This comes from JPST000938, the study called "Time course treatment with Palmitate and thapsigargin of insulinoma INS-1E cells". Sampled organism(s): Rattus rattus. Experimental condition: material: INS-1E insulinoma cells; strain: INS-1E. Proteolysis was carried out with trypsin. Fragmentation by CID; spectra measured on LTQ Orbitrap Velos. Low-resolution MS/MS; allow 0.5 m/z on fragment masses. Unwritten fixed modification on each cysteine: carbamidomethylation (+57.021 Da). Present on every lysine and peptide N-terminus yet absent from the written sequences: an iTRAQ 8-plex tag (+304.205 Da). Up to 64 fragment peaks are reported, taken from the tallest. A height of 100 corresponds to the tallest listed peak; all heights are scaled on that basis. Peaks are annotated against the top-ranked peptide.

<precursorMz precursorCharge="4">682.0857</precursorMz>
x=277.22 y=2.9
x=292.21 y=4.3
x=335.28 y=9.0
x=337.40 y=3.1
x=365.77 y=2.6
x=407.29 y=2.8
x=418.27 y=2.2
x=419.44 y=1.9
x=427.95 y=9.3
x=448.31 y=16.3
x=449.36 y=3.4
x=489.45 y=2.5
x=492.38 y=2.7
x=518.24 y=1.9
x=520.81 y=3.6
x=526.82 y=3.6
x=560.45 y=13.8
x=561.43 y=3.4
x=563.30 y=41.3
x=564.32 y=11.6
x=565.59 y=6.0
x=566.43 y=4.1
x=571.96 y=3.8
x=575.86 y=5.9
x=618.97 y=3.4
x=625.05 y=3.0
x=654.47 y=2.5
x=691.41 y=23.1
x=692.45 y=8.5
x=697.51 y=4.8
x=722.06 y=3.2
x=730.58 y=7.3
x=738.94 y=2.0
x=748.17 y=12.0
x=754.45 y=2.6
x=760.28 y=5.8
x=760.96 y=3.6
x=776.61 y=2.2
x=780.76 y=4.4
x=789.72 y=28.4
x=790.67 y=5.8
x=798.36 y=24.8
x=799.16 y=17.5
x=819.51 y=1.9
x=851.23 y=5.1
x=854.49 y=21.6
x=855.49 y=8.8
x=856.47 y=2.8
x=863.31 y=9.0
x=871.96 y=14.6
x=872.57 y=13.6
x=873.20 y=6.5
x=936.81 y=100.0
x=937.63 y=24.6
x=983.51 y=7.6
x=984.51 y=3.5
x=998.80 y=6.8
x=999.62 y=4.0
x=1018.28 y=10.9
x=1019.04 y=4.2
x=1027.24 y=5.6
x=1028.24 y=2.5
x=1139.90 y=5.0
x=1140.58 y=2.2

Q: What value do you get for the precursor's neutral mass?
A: It comes to 2724.314 Da, via (m/z − 1.00728) × 4.

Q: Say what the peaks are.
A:
335.28 y2
448.31 y3
563.30 y4
691.41 y5
854.49 y6
427.95 y6^2+
983.51 y7
492.38 y7^2+
1027.24 y18^2+
489.45 b2
560.45 b3
730.58 b5
697.51 b12^2+
748.17 b13^2+
798.36 b14^2+
871.96 b15^2+
936.81 b16^2+
1018.28 b17^2+
789.72 b14-H2O^2+
863.31 b15-H2O^2+
449.36 y3 13C
561.43 b3 13C
564.32 y4 13C
692.45 y5 13C
855.49 y6 13C
984.51 y7 13C

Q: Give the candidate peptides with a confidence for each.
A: LAALGPEGAHGDTTFEYQDLCR
Assignment confidence: very high

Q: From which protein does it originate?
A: Receptor-type tyrosine-protein phosphatase-like N (Ptprn, Q63259, Rattus norvegicus), residues 616 to 637.

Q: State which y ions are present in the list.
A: y2, y3, y4, y5, y6, y7 and y18.